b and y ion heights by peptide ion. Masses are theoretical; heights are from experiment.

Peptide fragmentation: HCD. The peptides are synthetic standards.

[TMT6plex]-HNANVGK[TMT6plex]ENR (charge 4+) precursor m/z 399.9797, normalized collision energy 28
moz: 175.12 i: 70 ion: y1
moz: 184.12 i: 80 ion: b1++
moz: 241.14 i: 619 ion: b2++
moz: 276.66 i: 430 ion: b3++
moz: 289.16 i: 110 ion: y2
moz: 333.68 i: 290 ion: b4++
moz: 367.23 i: 330 ion: b1
moz: 383.21 i: 40 ion: b5++
moz: 388.23 i: 110 ion: y4++
moz: 416.75 i: 999 ion: y5++
moz: 418.20 i: 20 ion: y3
moz: 466.28 i: 509 ion: y6++
moz: 481.27 i: 190 ion: b2
moz: 523.30 i: 999 ion: y7++
moz: 552.31 i: 60 ion: b3
moz: 558.82 i: 200 ion: y8++
moz: 615.84 i: 60 ion: y9++
moz: 666.35 i: 90 ion: b4

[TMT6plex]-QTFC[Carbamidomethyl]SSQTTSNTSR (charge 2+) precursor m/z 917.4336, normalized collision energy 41
moz: 175.12 i: 500 ion: y1
moz: 262.15 i: 210 ion: y2
moz: 358.23 i: 999 ion: b1
moz: 363.20 i: 120 ion: y3
moz: 383.69 i: 40 ion: y7++
moz: 459.28 i: 529 ion: b2
moz: 477.24 i: 110 ion: y4
moz: 564.27 i: 160 ion: y5
moz: 606.34 i: 360 ion: b3
moz: 665.32 i: 150 ion: y6
moz: 766.38 i: 420 ion: b4
moz: 853.41 i: 240 ion: b5
moz: 894.43 i: 100 ion: y8
moz: 940.44 i: 230 ion: b6
moz: 981.46 i: 130 ion: y9
moz: 1068.50 i: 360 ion: b7
moz: 1169.55 i: 70 ion: b8
moz: 1228.52 i: 190 ion: y11
moz: 1357.63 i: 40 ion: b10
moz: 1375.59 i: 150 ion: y12
moz: 1476.64 i: 180 ion: y13
moz: 1659.75 i: 90 ion: b13

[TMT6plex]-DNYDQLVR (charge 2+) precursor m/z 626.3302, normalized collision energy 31
moz: 175.12 i: 360 ion: y1
moz: 274.19 i: 20 ion: y2
moz: 345.20 i: 130 ion: b1
moz: 387.27 i: 20 ion: y3
moz: 459.24 i: 60 ion: b2
moz: 515.33 i: 749 ion: y4
moz: 622.30 i: 110 ion: b3
moz: 630.36 i: 40 ion: y5
moz: 737.33 i: 999 ion: b4
moz: 793.42 i: 40 ion: y6
moz: 865.39 i: 480 ion: b5
moz: 907.46 i: 290 ion: y7
moz: 978.47 i: 410 ion: b6
moz: 1077.54 i: 310 ion: b7

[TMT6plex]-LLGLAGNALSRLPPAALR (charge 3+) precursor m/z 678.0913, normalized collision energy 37
moz: 175.12 i: 692 ion: y1
moz: 264.17 i: 26 ion: y5++
moz: 288.20 i: 38 ion: y2
moz: 312.70 i: 102 ion: y6++
moz: 343.25 i: 461 ion: b1
moz: 359.24 i: 13 ion: y3
moz: 430.28 i: 13 ion: y4
moz: 447.29 i: 26 ion: y8++
moz: 456.34 i: 218 ion: b2
moz: 490.80 i: 26 ion: y9++
moz: 513.36 i: 179 ion: b3
moz: 527.33 i: 128 ion: y5
moz: 547.35 i: 51 ion: y10++
moz: 582.86 i: 51 ion: y11++
moz: 624.38 i: 819 ion: y6
moz: 626.44 i: 295 ion: b4
moz: 639.89 i: 51 ion: y12++
moz: 648.40 i: 423 ion: b11++
moz: 668.40 i: 102 ion: y13++
moz: 697.48 i: 205 ion: b5
moz: 703.91 i: 154 ion: y14++
moz: 704.95 i: 230 ion: b12++
moz: 737.47 i: 295 ion: y7
moz: 753.47 i: 64 ion: b13++
moz: 754.50 i: 179 ion: b6
moz: 760.46 i: 77 ion: y15++
moz: 788.97 i: 500 ion: y16++
moz: 802.00 i: 26 ion: b14++
moz: 837.52 i: 371 ion: b15++
moz: 845.51 i: 756 ion: y17++
moz: 868.55 i: 205 ion: b7
moz: 873.04 i: 640 ion: b16++
moz: 929.58 i: 295 ion: b17++
moz: 939.58 i: 999 ion: b8
moz: 1052.67 i: 51 ion: b9
moz: 1139.70 i: 26 ion: b10
moz: 1278.76 i: 51 ion: y12
moz: 1408.88 i: 26 ion: b12

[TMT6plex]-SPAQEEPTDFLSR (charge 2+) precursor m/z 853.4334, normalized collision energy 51
moz: 175.12 i: 999 ion: y1
moz: 262.15 i: 280 ion: y2
moz: 317.20 i: 919 ion: b1
moz: 375.24 i: 110 ion: y3
moz: 414.26 i: 70 ion: b2
moz: 485.29 i: 500 ion: b3
moz: 522.30 i: 589 ion: y4
moz: 613.35 i: 330 ion: b4
moz: 637.33 i: 40 ion: y5
moz: 738.38 i: 10 ion: y6
moz: 742.39 i: 180 ion: b5
moz: 835.43 i: 90 ion: y7
moz: 871.44 i: 70 ion: b6

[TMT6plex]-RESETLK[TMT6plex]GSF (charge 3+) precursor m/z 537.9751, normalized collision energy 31
moz: 166.09 i: 590 ion: y1
moz: 193.64 i: 68 ion: b1++
moz: 253.12 i: 250 ion: y2
moz: 258.16 i: 204 ion: b2++
moz: 301.68 i: 114 ion: b3++
moz: 310.14 i: 91 ion: y3
moz: 366.20 i: 636 ion: b4++
moz: 386.27 i: 91 ion: b1
moz: 416.72 i: 386 ion: b5++
moz: 473.26 i: 341 ion: b6++
moz: 602.35 i: 68 ion: b3
moz: 651.89 i: 659 ion: b7++
moz: 667.40 i: 999 ion: y4
moz: 680.40 i: 386 ion: b8++
moz: 723.92 i: 295 ion: b9++
moz: 731.39 i: 114 ion: b4
moz: 780.48 i: 500 ion: y5
moz: 832.44 i: 136 ion: b5
moz: 881.53 i: 500 ion: y6
moz: 945.52 i: 114 ion: b6
moz: 1010.57 i: 68 ion: y7
moz: 1097.60 i: 136 ion: y8
moz: 1226.65 i: 45 ion: y9

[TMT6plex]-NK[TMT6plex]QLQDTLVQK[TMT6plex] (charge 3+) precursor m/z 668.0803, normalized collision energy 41
moz: 344.21 i: 120 ion: b1
moz: 351.24 i: 130 ion: b2++
moz: 376.28 i: 390 ion: y1
moz: 415.27 i: 360 ion: b3++
moz: 471.81 i: 180 ion: b4++
moz: 504.33 i: 509 ion: y2
moz: 535.84 i: 180 ion: b5++
moz: 593.35 i: 999 ion: b6++
moz: 603.40 i: 360 ion: y3
moz: 643.88 i: 380 ion: b7++
moz: 700.42 i: 170 ion: b8++
moz: 701.47 i: 60 ion: b2
moz: 716.49 i: 120 ion: y4
moz: 749.95 i: 60 ion: b9++
moz: 813.98 i: 20 ion: b10++
moz: 817.53 i: 210 ion: y5
moz: 829.53 i: 90 ion: b3
moz: 830.01 i: 20 ion: y10++
moz: 932.56 i: 110 ion: y6
moz: 942.61 i: 60 ion: b4
moz: 1060.62 i: 70 ion: y7
moz: 1070.67 i: 40 ion: b5
moz: 1173.70 i: 50 ion: y8
moz: 1185.70 i: 120 ion: b6
moz: 1286.75 i: 50 ion: b7
moz: 1301.76 i: 20 ion: y9
moz: 1399.83 i: 30 ion: b8
moz: 1498.90 i: 10 ion: b9

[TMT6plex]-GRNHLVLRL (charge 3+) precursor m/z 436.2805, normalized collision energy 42
moz: 132.10 i: 67 ion: y1
moz: 222.15 i: 303 ion: b2++
moz: 279.17 i: 101 ion: b3++
moz: 287.19 i: 90 ion: b1
moz: 288.20 i: 270 ion: y2
moz: 347.70 i: 505 ion: b4++
moz: 375.75 i: 22 ion: y6++
moz: 401.29 i: 225 ion: y3
moz: 404.24 i: 618 ion: b5++
moz: 432.77 i: 22 ion: y7++
moz: 443.29 i: 112 ion: b2
moz: 453.78 i: 348 ion: b6++
moz: 500.36 i: 999 ion: y4
moz: 510.32 i: 146 ion: b7++
moz: 557.34 i: 45 ion: b3
moz: 613.44 i: 281 ion: y5
moz: 694.39 i: 56 ion: b4
moz: 750.50 i: 56 ion: y6
moz: 807.48 i: 34 ion: b5
moz: 864.54 i: 45 ion: y7